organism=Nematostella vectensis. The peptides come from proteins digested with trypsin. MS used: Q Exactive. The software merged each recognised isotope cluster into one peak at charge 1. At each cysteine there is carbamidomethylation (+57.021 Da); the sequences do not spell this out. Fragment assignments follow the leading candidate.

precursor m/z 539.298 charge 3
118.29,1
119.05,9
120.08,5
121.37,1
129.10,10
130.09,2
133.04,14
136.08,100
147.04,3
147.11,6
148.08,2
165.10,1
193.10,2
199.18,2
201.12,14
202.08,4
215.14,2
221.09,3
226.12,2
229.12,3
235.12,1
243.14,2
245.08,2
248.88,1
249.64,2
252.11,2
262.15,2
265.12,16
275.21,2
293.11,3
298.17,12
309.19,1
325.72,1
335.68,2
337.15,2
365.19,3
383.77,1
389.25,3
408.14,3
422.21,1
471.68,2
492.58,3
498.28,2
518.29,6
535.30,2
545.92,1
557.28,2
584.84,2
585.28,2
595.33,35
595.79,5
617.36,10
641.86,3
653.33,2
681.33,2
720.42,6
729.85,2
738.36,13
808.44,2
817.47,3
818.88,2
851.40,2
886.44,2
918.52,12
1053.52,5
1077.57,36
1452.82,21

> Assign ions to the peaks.
129.10: y1-H2O
130.09: y1-NH3
136.08: immonium Y
147.11: y1
193.10: a2
201.12: int(SL)
215.14: int(IT)
221.09: b2
229.12: int(VE)
243.14: int(NK)
252.11: int(NH)
275.21: y2
309.19: y5(2+)
365.19: int(INH)
389.25: y3
422.21: int(GINH)
518.29: y4
557.28: a5
584.84: y10(2+)
585.28: b5
617.36: y5
641.86: y11(2+)
808.44: precursor(2+)
817.47: y7
886.44: b8
918.52: y8
1452.82: y13

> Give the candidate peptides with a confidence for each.
YGINHITSLVENKK (secure, 99%)

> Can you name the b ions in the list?
b2, b5 and b8.

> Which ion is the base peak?
The m/z 136.08 peak is immonium Y, meaning the immonium ion of tyrosine.

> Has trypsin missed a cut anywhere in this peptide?
Missed sites: 1, after K13.